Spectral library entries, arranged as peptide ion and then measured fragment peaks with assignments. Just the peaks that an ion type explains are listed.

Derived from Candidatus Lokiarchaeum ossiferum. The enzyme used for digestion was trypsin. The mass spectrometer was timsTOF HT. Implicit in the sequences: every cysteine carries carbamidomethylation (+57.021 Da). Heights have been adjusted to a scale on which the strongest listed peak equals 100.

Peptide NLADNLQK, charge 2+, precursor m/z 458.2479
275.169 14 y2
301.111 15 ADN internal
343.161 10 DNL internal
388.253 6 y3
414.197 10 b4
485.270 6 y4-NH3
502.296 8 y4
600.302 5 y5-NH3
617.322 32 y5
688.364 100 y6
801.454 6 y7
Confidence: almost certain

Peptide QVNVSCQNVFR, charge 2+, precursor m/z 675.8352
228.134 12 b2
324.163 12 b3-H2O
325.151 11 b3-NH3
342.172 13 b3
421.255 16 y3
423.232 16 b4-H2O
424.220 11 b4-NH3
511.252 13 b5-NH3
535.297 15 y4
553.259 7 y9-H2O++
666.830 90 precursor-H2O++
667.332 100 precursor-H2O++ 13C
816.370 9 b7
823.385 21 y6
893.391 7 y7-NH3
910.421 95 y7
1011.480 8 b9-H2O
1123.536 35 y9
Confidence: almost certain